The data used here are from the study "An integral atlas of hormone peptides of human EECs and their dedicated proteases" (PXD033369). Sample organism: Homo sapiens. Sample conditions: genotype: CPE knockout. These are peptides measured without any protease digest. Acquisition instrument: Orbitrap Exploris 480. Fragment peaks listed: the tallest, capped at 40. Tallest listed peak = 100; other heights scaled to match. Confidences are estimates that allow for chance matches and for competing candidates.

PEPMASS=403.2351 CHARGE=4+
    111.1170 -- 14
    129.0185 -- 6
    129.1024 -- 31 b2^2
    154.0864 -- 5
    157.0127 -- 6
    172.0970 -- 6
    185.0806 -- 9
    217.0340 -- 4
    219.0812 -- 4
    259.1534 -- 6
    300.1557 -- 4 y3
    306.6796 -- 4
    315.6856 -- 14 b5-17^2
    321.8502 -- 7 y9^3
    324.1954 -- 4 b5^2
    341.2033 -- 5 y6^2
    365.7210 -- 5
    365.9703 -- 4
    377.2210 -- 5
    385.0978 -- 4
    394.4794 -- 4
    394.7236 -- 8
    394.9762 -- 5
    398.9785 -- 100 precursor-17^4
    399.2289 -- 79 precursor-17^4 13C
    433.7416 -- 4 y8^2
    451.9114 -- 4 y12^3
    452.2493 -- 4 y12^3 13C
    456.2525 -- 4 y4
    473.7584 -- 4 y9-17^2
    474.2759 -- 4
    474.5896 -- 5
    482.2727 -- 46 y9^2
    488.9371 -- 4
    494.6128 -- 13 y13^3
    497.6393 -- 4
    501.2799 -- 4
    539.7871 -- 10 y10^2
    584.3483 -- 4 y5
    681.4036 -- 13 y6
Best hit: KKFKDPNAPKRPPS
Probability correct: 99%
Mods: none; Calculated monoisotopic mass: 1608.9100 Da; Precursor mass error: +0.8 ppm; Explained intensity: 75%; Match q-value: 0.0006; Observed mass: 1608.911 Da; Order not shown by the fragments: F3-K4, N7-A8, P12-S14